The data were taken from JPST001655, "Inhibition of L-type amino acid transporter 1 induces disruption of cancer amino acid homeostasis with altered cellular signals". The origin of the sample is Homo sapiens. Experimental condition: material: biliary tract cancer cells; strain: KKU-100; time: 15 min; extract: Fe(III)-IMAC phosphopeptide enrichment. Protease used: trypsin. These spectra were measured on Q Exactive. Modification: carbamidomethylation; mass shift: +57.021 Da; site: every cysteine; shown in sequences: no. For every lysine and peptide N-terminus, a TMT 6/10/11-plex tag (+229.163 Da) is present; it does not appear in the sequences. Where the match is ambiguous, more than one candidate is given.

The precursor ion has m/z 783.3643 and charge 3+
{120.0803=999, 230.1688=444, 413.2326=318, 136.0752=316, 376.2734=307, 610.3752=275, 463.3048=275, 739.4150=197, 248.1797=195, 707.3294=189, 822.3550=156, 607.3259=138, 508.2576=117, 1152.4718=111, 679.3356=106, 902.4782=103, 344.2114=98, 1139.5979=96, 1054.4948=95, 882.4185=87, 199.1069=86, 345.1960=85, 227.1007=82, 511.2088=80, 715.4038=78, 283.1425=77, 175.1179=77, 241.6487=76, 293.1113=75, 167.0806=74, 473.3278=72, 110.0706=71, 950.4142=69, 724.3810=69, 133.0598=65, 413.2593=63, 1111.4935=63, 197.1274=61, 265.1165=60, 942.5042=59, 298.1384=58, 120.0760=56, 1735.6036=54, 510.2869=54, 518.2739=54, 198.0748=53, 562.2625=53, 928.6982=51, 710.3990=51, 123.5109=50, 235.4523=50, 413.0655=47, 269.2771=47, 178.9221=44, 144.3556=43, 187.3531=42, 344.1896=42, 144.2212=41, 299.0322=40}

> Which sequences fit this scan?
NS(+79.97)PVDQSDFFYEFSK (confidence 99%)

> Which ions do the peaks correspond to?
{"120.0803": "imm. F", "136.0752": "imm. Y", "197.1274": "int PV", "230.1688": "intact tag", "265.1165": "int YE-CO", "293.1113": "int YE", "344.2114": "b1+", "376.2734": "y1+", "413.2326": "b2-H3PO4+", "463.3048": "y2+", "510.2869": "b3-H3PO4+", "511.2088": "b2+", "610.3752": "y3+", "679.3356": "a4+", "707.3294": "b4+", "724.3810": "b5-H3PO4+", "739.4150": "y4+", "822.3550": "b5+", "902.4782": "y5+", "950.4142": "b6+", "1054.4948": "b8-H3PO4+", "1152.4718": "b8+"}

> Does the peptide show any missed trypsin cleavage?
None present.